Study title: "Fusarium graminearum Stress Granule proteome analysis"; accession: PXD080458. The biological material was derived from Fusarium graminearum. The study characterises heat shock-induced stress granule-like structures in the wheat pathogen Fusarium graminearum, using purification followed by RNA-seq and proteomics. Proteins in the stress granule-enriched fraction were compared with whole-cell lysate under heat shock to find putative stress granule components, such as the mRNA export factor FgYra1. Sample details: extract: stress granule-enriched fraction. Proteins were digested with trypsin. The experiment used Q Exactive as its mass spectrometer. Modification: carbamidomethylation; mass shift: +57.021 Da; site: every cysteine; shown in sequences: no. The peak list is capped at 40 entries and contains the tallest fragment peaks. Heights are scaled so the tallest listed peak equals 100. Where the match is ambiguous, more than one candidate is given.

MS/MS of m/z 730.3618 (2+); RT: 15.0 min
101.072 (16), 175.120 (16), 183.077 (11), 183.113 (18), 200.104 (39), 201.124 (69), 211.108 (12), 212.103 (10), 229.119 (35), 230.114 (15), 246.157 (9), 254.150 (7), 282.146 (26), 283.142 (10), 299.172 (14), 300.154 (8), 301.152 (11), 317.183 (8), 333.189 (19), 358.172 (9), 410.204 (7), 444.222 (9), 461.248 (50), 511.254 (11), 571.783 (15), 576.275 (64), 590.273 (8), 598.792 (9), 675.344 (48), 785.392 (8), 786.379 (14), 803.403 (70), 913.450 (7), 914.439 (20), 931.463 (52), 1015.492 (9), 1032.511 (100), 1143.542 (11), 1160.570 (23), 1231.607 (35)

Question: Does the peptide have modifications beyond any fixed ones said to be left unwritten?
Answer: No, nothing to report.

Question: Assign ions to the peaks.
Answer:
immonium Q 101.072
y1 175.120
int. AQ 200.104
a2 201.124
b2-H2O 211.108
int. QT-H2O 212.103
b2 229.119
int. QT 230.114
y2 246.157
b3-H2O 282.146
int. AQT-H2O 283.142
int. VAQ 299.172
b3 300.154
int. AQT 301.152
y3 333.189
int. QTQ 358.172
b4-H2O 410.204
y4-NH3 444.222
y4 461.248
b5-H2O 511.254
y10-H2O 2+ 571.783
y5 576.275
y6 675.344
y7-NH3 786.379
y7 803.403
y8-H2O 913.450
y8-NH3 914.439
y8 931.463
y9-NH3 1015.492
y9 1032.511
y10-NH3 1143.542
y10 1160.570
y11 1231.607

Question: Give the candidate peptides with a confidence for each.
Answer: EVAQTQQVDQSAR
Probability: 0.99

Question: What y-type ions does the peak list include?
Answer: y1, y2, y3, y4, y5, y6, y7, y8, y9, y10 and y11.